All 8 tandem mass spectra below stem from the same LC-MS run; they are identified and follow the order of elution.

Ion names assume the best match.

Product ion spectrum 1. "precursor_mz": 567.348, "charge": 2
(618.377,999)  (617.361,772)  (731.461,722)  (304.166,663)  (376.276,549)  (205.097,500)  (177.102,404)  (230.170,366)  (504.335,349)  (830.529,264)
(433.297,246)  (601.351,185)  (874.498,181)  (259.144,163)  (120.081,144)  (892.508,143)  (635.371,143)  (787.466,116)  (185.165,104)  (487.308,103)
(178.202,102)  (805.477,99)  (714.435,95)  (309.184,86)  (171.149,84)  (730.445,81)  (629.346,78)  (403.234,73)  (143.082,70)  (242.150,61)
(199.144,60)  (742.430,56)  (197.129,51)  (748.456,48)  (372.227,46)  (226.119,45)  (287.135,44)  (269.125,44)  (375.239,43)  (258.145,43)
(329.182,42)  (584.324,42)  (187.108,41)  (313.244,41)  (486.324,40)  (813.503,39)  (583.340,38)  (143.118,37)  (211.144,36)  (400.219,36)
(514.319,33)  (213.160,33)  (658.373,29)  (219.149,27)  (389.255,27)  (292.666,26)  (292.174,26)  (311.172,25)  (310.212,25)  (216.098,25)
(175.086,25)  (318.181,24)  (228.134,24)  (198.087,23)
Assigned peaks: 618.377 = y3; 731.461 = y4; 304.166 = b3; 376.276 = y1; 205.097 = b2; 177.102 = a2; 230.170 = whole tag; 504.335 = y2; 830.529 = y5; 601.351 = y3-NH3; 120.081 = immonium F; 185.165 = int(VI-CO); 487.308 = y2-NH3; 714.435 = y4-NH3; 171.149 = int(VV-CO); 403.234 = b4; 199.144 = int(VV); 375.239 = a4; 486.324 = y2-H2O; 813.503 = y5-NH3; 213.160 = int(VI); 228.134 = int(IN)
Sequence: GFVVINQK(tmt) (almost certain)
Molecular formula: C50[13C]4H89N12[15N]O13
Share of listed intensity explained: 64%
Cleavages seen: 6 of 7
Neutral mass: 1132.681 Da
Order taken from the database: G1-F2

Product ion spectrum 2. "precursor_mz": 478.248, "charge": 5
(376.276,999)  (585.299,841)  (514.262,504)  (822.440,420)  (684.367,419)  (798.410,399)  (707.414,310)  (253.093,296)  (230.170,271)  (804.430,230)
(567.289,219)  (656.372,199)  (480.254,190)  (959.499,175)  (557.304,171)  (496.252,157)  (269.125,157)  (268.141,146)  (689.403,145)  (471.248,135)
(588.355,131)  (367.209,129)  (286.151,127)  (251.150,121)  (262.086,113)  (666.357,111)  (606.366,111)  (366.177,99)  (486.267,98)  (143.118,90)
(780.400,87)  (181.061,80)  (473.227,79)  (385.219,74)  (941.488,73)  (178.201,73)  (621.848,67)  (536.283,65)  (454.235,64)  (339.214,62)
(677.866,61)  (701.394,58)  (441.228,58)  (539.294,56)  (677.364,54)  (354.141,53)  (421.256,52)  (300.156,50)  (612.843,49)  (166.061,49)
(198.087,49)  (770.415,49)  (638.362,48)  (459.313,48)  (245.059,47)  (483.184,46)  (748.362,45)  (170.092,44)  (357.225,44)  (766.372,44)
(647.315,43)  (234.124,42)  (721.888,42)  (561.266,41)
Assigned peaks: 376.276 = y1; 585.299 = b5; 514.262 = b4; 822.440 = y5; 684.367 = b6; 798.410 = b7; 707.414 = y4; 253.093 = int(HD); 230.170 = whole tag; 804.430 = y5-H2O; 567.289 = b5-H2O; 656.372 = a6; 480.254 = y6²⁺; 959.499 = y6; 557.304 = a5; 496.252 = b4-H2O; 269.125 = b2-NH3; 268.141 = b2-H2O; 689.403 = y4-H2O; 471.248 = y6-H2O²⁺; 588.355 = y3-H2O; 367.209 = b3-H2O; 286.151 = b2; 251.150 = int(IH); 262.086 = int(NM(ox)); 666.357 = b6-H2O; 606.366 = y3; 366.177 = int(IHD); 486.267 = a4; 780.400 = b7-H2O; 473.227 = b8²⁺; 385.219 = b3; 941.488 = y6-H2O; 621.848 = y9²⁺; 677.866 = y10-H2O²⁺ 13C; 677.364 = y10-H2O²⁺; 354.141 = int(HDT); 421.256 = int(GIIH); 300.156 = int(VEA); 612.843 = y9-H2O²⁺; 770.415 = a7; 459.313 = y2-H2O; 483.184 = int(HDTE); 357.225 = a3; 721.888 = y11²⁺
Sequence: ERVEAVNM(ox)AEGIIHDTETK(tmt) (almost certain)
Molecular formula: C97[13C]4H168N27[15N]O36S
Share of listed intensity explained: 89%
Cleavages seen: 13 of 18
Neutral mass: 2386.204 Da
Order taken from the database: E1-R2, A9-E10, G11-I13, E17-T18

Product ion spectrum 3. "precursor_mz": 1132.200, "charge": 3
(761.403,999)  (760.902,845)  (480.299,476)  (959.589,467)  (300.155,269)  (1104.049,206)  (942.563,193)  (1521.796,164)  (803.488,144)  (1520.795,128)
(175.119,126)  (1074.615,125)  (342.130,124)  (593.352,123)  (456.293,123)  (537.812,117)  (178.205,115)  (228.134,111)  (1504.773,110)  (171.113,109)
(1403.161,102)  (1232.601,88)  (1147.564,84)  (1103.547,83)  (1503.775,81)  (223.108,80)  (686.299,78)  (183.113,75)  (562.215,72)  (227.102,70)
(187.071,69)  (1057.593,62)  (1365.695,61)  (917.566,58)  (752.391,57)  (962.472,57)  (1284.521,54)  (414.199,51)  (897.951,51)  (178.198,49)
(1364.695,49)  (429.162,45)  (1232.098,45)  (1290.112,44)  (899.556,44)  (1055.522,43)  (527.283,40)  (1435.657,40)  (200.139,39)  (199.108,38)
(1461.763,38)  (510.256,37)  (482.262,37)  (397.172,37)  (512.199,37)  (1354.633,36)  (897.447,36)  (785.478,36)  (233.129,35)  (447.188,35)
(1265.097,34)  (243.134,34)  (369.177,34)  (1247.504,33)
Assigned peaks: 761.403 = y13²⁺ 13C; 760.902 = y13²⁺; 480.299 = y8²⁺; 959.589 = y8; 300.155 = b3; 1104.049 = y20²⁺ 13C; 942.563 = y8-NH3; 1521.796 = y13 13C; 1520.795 = y13; 175.119 = y1; 1074.615 = y9; 342.130 = int(PED); 593.352 = y5; 456.293 = y4; 537.812 = y9²⁺; 228.134 = int(LN); 1504.773 = y13-NH3 13C; 171.113 = b2; 1103.547 = y20²⁺; 1503.775 = y13-NH3; 562.215 = int(PYADD); 227.102 = int(PE); 187.071 = int(GE); 1057.593 = y9-NH3; 752.391 = y13-NH3²⁺; 414.199 = int(GELN); 897.951 = y16²⁺ 13C; 429.162 = int(PEDS); 527.283 = b5; 200.139 = int(LN-CO); 199.108 = int(PE-CO); 510.256 = b5-NH3; 897.447 = y16²⁺; 447.188 = int(DPYA); 243.134 = int(EL)
Sequence: IGELNPEDSM(ox)SPSVEASDPYADDPIRHPALR (highly likely)
Molecular formula: C144H224N40O53S
Share of listed intensity explained: 77%
Cleavages seen: 11 of 30
Neutral mass: 3393.578 Da
Order taken from the database: I1-G2, L4-N5, P6-S11, P12-E15, A16-D18, P19-D22, P24-R26, P28-L30

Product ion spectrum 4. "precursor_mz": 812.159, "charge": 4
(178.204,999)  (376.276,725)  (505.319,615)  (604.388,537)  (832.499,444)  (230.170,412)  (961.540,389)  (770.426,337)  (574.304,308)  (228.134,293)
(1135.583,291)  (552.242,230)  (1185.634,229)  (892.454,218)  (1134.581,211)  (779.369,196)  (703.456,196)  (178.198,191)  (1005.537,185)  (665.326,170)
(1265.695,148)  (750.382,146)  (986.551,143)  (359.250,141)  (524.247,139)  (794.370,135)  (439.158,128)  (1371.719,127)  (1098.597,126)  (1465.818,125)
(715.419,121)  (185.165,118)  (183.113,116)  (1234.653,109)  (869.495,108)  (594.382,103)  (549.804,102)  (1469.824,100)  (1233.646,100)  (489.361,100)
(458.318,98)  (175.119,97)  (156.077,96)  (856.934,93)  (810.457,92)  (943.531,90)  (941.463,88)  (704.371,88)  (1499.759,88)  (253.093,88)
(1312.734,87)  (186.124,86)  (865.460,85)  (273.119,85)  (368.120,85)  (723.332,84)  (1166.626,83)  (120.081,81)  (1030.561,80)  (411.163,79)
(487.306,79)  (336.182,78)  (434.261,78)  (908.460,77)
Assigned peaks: 376.276 = y1; 505.319 = y2; 604.388 = y3; 832.499 = y5; 230.170 = whole tag; 961.540 = y6; 228.134 = b3; 1135.583 = b11 13C; 1185.634 = y8; 892.454 = b9; 1134.581 = b11; 779.369 = b8; 703.456 = y4; 1005.537 = b10; 750.382 = y11²⁺; 359.250 = y1-NH3; 439.158 = int(ADDH); 1098.597 = y7; 1234.653 = b12 13C; 549.804 = y7²⁺; 1233.646 = b12; 856.934 = y13²⁺; 943.531 = y6-H2O; 941.463 = y15-NH3²⁺; 1499.759 = y11; 253.093 = int(DH); 273.119 = int(NAS); 368.120 = int(DDH); 487.306 = y2-H2O
Sequence: AGVLADDHLIEVNGENVENASHEEVVEK(tmt) (almost certain)
Molecular formula: C135[13C]4H222N37[15N]O51
Share of listed intensity explained: 56%
Cleavages seen: 16 of 27
Neutral mass: 3244.607 Da
Order taken from the database: A1-V3, L4-H8, N13-E15, N16-V17, E18-A20

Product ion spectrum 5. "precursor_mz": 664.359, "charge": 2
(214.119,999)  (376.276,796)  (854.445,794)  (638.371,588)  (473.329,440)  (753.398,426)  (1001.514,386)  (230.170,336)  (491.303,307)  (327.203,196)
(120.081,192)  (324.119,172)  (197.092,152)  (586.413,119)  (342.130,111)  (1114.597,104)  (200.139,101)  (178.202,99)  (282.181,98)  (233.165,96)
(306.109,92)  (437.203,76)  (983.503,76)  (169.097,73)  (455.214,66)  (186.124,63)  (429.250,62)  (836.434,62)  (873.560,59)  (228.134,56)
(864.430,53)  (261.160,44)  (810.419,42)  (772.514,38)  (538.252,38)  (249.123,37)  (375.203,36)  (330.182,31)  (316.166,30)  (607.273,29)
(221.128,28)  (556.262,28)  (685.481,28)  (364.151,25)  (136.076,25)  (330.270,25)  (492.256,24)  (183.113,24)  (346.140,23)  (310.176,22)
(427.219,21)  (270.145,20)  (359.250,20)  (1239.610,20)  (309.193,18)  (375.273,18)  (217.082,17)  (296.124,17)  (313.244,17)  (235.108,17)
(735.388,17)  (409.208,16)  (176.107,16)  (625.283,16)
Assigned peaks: 214.119 = b2; 376.276 = y1; 854.445 = y5; 638.371 = y3; 753.398 = y4; 1001.514 = y6; 230.170 = whole tag; 491.303 = y2; 327.203 = b3; 120.081 = immonium F; 197.092 = b2-NH3; 1114.597 = y7; 200.139 = int(NL-CO); 233.165 = int(LF-CO); 983.503 = y6-H2O; 186.124 = a2; 836.434 = y5-H2O; 228.134 = int(NL); 261.160 = int(LF); 249.123 = int(FT); 375.203 = int(NLF); 221.128 = int(FT-CO); 364.151 = int(FTD); 492.256 = y6-H2O²⁺; 346.140 = int(FTD-H2O); 310.176 = b3-NH3; 359.250 = y1-NH3; 309.193 = b3-H2O; 217.082 = int(TD); 735.388 = y4-H2O
Sequence: VNLFTDFDK(tmt) (almost certain)
Molecular formula: C59[13C]4H95N12[15N]O18
Share of listed intensity explained: 75%
Cleavages seen: 7 of 8
Neutral mass: 1326.703 Da
Order taken from the database: V1-N2

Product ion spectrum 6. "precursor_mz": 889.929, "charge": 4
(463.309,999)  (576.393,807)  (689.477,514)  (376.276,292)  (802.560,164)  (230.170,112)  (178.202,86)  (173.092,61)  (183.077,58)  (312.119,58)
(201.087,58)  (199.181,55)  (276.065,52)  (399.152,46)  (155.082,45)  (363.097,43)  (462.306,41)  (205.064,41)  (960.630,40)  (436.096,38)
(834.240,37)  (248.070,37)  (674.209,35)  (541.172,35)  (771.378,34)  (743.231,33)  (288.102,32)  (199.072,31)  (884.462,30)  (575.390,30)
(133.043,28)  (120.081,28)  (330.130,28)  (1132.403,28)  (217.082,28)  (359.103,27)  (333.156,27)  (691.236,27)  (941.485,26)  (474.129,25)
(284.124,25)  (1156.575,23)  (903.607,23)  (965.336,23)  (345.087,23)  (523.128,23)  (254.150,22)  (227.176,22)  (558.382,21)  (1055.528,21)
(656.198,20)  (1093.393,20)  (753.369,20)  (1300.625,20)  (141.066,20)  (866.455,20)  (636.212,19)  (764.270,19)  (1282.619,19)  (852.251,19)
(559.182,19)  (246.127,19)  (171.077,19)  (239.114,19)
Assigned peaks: 463.309 = y2; 576.393 = y3; 689.477 = y4; 376.276 = y1; 802.560 = y5; 230.170 = whole tag; 173.092 = a2; 183.077 = b2-H2O; 312.119 = b3-H2O; 201.087 = b2; 199.181 = int(LL-CO); 276.065 = int(C(cam)D); 399.152 = b4-H2O; 363.097 = int(SC(cam)D); 205.064 = int(GM(ox)); 960.630 = y7; 436.096 = int(C(cam)DC(cam)); 834.240 = b7-H2O; 248.070 = int(SC(cam)); 674.209 = b6-H2O; 199.072 = int(ES-H2O); 133.043 = immonium C(cam); 120.081 = immonium F; 330.130 = b3; 1132.403 = b10-H2O; 217.082 = int(ES); 333.156 = int(QGF); 903.607 = y6; 965.336 = b8; 345.087 = int(SC(cam)D-H2O); 523.128 = int(SC(cam)DC(cam)); 227.176 = int(LL); 558.382 = y3-H2O; 1093.393 = b9; 852.251 = b7; 559.182 = b5-H2O; 239.114 = int(TH)
Sequence: EAESC(cam)DC(cam)LQGFQLTHSLGGGTGSGM(ox)GTLLISK(tmt) (highly likely)
Molecular formula: C145[13C]4H243N40[15N]O53S3
Share of listed intensity explained: 84%
Cleavages seen: 12 of 31
Neutral mass: 3555.687 Da
Order taken from the database: E1-A2, S4-C7, G10-M25

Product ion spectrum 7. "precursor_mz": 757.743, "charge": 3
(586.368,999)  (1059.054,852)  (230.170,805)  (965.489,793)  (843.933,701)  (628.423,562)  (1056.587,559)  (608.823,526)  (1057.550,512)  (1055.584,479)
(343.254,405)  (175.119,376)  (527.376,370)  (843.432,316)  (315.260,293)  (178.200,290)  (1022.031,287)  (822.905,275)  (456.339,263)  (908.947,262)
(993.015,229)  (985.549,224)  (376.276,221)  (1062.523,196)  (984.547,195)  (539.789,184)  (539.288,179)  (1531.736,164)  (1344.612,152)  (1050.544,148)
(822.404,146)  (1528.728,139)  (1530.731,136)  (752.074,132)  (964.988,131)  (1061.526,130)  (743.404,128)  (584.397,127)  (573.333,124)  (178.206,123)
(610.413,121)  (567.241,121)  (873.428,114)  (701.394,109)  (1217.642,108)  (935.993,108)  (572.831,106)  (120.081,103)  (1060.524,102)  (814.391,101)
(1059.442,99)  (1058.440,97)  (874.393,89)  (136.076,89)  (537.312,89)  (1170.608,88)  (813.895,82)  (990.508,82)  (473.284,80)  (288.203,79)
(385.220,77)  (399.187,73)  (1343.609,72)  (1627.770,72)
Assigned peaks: 586.368 = y5; 230.170 = whole tag; 628.423 = b4; 1056.587 = y10 13C; 1055.584 = y10; 343.254 = b1; 175.119 = y1; 527.376 = b3; 315.260 = a1; 822.905 = y15²⁺ 13C; 456.339 = b2; 985.549 = y9 13C; 984.547 = y9; 822.404 = y15²⁺; 1528.728 = y14-H2O; 752.074 = parent-NH3³⁺; 964.988 = y18²⁺; 610.413 = b4-H2O; 701.394 = y6; 814.391 = y15-NH3²⁺ 13C; 1170.608 = y11; 813.895 = y15-NH3²⁺; 473.284 = y4; 288.203 = y2; 385.220 = y3-NH3; 399.187 = int(PSVD)
Sequence: (tmt)-ILATPPQEDAPSVDIANIR with a sodium ion in place of a proton (+21.982 Da) (unlocalised) (highly likely)
Neutral mass: 2270.207 Da

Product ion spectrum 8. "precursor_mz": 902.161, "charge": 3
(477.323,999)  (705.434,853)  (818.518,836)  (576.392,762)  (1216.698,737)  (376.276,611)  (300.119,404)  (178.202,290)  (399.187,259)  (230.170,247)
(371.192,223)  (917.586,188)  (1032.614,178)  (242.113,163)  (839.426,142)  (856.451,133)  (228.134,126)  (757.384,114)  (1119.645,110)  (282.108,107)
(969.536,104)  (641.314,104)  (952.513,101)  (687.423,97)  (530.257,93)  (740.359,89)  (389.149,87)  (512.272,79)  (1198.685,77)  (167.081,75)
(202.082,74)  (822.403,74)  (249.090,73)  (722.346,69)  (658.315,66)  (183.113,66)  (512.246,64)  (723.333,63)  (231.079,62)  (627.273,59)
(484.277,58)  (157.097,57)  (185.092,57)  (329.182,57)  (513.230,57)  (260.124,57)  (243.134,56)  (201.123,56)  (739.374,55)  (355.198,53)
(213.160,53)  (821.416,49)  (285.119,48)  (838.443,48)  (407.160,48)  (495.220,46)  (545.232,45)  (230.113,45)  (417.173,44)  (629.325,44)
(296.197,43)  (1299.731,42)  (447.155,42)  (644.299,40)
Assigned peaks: 477.323 = y2; 705.434 = y4; 818.518 = y5; 576.392 = y3; 1216.698 = y9; 376.276 = y1; 300.119 = int(PSD); 399.187 = int(PSDV); 230.170 = whole tag; 917.586 = y6; 1032.614 = y7; 242.113 = int(SAT-H2O); 839.426 = b8-NH3; 856.451 = b8; 228.134 = b2; 757.384 = b7; 1119.645 = y8; 282.108 = int(PSD-H2O); 969.536 = b9; 641.314 = int(PSDVLE); 952.513 = b9-NH3; 687.423 = y4-H2O; 530.257 = b5; 740.359 = b7-NH3; 512.272 = int(PSDVL); 1198.685 = y9-H2O; 167.081 = int(PS-H2O); 202.082 = int(NS); 249.090 = int(TM(ox)); 658.315 = b6; 183.113 = int(LS-H2O); 512.246 = b5-H2O; 231.079 = int(TM(ox)-H2O); 157.097 = int(PS-CO); 185.092 = int(PS); 329.182 = int(TQV); 513.230 = b5-NH3; 260.124 = int(SAT); 243.134 = int(LE); 201.123 = int(LS); 739.374 = b7-H2O; 213.160 = int(VL); 838.443 = b8-H2O; 407.160 = int(SATM(ox)); 230.113 = int(TQ); 417.173 = int(NSNT); 1299.731 = y10-CH4SO; 447.155 = int(M(ox)PSD)
Sequence: LNSNTQVVLLSATM(ox)PSDVLEVTK(tmt) (almost certain)
Molecular formula: C114[13C]4H203N28[15N]O40S
Share of listed intensity explained: 87%
Cleavages seen: 15 of 22
Neutral mass: 2703.461 Da
Order taken from the database: L1-N2, S3-T5, L10-M14

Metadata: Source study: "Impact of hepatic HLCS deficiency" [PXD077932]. Sampled organism(s): Mus musculus. The digesting enzyme was trypsin. The spectra come from Orbitrap Fusion Lumos, and fragmentation was by HCD.